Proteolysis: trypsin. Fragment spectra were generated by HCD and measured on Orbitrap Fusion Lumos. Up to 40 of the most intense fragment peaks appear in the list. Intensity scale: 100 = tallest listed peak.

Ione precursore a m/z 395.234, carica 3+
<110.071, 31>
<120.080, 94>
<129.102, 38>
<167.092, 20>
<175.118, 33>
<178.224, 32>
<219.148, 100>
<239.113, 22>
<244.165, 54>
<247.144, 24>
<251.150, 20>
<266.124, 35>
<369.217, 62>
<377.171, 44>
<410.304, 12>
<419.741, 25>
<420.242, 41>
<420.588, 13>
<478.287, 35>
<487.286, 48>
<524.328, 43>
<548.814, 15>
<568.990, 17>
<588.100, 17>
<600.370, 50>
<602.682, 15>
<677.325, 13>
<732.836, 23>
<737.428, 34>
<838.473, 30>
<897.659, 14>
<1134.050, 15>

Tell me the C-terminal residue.
Residue: lysine (K).

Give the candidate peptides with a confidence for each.
* VFVTHLGVSPK	confident

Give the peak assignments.
110.071 Imm-H, 120.080 Imm-F, 129.102 y1-H2O, 219.148 a2, 239.113 internal-TH, 244.165 y2, 247.144 b2, 251.150 internal-HL, 369.217 y7^2, 419.741 y8^2, 487.286 y5, 600.370 y6, 737.428 y7, 838.473 y8